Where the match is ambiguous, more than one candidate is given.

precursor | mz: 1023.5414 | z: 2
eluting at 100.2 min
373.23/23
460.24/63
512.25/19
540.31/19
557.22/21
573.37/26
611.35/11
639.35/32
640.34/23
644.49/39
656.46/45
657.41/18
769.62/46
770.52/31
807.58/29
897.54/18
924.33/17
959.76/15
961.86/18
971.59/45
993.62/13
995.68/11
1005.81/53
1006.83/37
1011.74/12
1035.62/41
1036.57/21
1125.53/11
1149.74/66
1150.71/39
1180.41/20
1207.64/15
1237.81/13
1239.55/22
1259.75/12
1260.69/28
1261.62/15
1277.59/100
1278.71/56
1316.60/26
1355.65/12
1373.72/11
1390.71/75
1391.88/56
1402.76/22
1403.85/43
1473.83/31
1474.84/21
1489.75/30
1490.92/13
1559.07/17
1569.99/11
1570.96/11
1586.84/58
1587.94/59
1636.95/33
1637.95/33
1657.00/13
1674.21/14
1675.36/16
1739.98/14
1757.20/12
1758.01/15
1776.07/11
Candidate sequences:
1. [+57.0215]-APAIFVIQNNNYAISTPR (favoured)
Observed mass: 2045.068 Da
Matched peaks: y3 (373.23), y4 (460.24), y5 (573.37), y6 (644.49), y7 (807.58), y9 (1035.62), y10 (1149.74), y11 (1277.59), y11^2 (639.35), y12 (1390.71), y13 (1489.75), y14 (1636.95), y17^2 (959.76), b5 (557.22), b6 (656.46), b7 (769.62), b8 (897.54), b9 (1011.74), b10 (1125.53), b11 (1239.55), b12 (1402.76), b13 (1473.83), b14 (1586.84), y11-H2O (1259.75), y11-NH3 (1260.69), y12-NH3 (1373.72), b9-H2O (993.62), b14-NH3 (1569.99), b15-NH3 (1657.00), b16-NH3 (1758.01), b6 M+1 (657.41), y9 M+1 (1036.57), y10 M+1 (1150.71), y11-NH3 M+1 (1261.62), y11 M+1 (1278.71), y12 M+1 (1391.88), b13 M+1 (1474.84), y13 M+1 (1490.92), b14-NH3 M+1 (1570.96), b14 M+1 (1587.94), y14 M+1 (1637.95)

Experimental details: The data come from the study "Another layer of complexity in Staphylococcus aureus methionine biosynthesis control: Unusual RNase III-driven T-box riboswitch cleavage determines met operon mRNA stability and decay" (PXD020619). Sample organism: Staphylococcus aureus subsp. aureus str. Newman. Proteins were proteolysed with trypsin. Fragmentation mode: CID. Expect fragment mass errors of up to 0.5 m/z.